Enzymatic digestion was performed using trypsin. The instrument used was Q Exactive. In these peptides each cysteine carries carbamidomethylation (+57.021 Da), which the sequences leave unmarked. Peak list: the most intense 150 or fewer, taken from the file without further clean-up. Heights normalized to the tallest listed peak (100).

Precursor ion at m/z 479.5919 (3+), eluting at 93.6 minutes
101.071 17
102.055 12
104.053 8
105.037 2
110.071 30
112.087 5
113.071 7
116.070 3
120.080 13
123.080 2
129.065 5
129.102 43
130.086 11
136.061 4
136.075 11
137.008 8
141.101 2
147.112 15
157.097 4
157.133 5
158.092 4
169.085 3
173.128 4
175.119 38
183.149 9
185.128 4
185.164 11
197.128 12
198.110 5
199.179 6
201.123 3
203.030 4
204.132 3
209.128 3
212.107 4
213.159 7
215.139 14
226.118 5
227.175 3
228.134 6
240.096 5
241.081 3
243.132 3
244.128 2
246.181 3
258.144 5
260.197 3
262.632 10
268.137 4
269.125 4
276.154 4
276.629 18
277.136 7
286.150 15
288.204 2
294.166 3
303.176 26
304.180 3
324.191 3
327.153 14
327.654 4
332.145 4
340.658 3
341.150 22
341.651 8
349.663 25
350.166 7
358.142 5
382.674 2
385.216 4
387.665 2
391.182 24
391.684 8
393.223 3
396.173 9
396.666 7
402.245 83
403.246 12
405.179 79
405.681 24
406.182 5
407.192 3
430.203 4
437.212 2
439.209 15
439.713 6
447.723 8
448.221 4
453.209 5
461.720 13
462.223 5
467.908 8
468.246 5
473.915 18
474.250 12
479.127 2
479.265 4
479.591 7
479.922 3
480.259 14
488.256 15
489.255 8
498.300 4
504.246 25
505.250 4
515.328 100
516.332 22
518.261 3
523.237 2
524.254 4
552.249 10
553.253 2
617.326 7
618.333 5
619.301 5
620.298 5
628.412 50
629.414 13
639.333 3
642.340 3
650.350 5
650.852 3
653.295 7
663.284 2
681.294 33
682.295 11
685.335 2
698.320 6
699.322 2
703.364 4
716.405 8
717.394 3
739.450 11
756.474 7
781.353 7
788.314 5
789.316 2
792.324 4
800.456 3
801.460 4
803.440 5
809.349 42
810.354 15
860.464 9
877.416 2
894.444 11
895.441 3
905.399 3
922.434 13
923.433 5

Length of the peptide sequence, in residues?
Its length is 11 residues.

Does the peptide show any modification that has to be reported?
No, none to report.

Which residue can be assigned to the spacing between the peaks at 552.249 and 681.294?
Spacing 129.045 -> glutamate (E), residue mass 129.043.

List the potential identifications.
1. HREEEQLLVQR (very strong, 99%)

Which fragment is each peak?
101.071 -> imm(Q), 102.055 -> imm(E), 110.071 -> imm(H), 112.087 -> imm(R-NH3), 158.092 -> y1-NH3, 175.119 -> y1, 185.164 -> int(LV-CO), 199.179 -> int(LL-CO), 212.107 -> b3++, 213.159 -> int(LV), 227.175 -> int(LL), 228.134 -> int(VQ), 276.154 -> b2-H2O, 276.629 -> b4++, 277.136 -> b2-NH3, 286.150 -> y2-NH3, 294.166 -> b2, 303.176 -> y2, 304.180 -> y2 M+1, 332.145 -> b5-H2O++, 341.150 -> b5++, 341.651 -> b5++ M+1, 385.216 -> y3-NH3, 396.173 -> b6-H2O++, 396.666 -> b6-NH3++, 402.245 -> y3, 403.246 -> y3 M+1, 405.179 -> b6++, 405.681 -> b6++ M+1, 406.182 -> b6++ M+2, 453.209 -> b7-NH3++, 461.720 -> b7++, 462.223 -> b7++ M+1, 473.915 -> parent-NH3+++, 474.250 -> parent-NH3+++ M+1, 479.591 -> parent+++, 479.922 -> parent+++ M+1, 498.300 -> y4-NH3, 515.328 -> y4, 516.332 -> y4 M+1, 518.261 -> b8++, 524.254 -> a4, 552.249 -> b4, 553.253 -> b4 M+1, 628.412 -> y5, 629.414 -> y5 M+1, 650.350 -> y10++, 650.852 -> y10++ M+1, 653.295 -> a5, 663.284 -> b5-H2O, 681.294 -> b5, 682.295 -> b5 M+1, 739.450 -> y6-NH3, 756.474 -> y6, 781.353 -> a6, 792.324 -> b6-NH3, 809.349 -> b6, 810.354 -> b6 M+1, 894.444 -> a7, 895.441 -> a7 M+1, 905.399 -> b7-NH3, 922.434 -> b7, 923.433 -> b7 M+1

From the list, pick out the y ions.
y1, y2, y3, y4, y5, y6 and y10.

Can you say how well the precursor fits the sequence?
The calculated m/z is 479.5917, so the error is +0.5 ppm.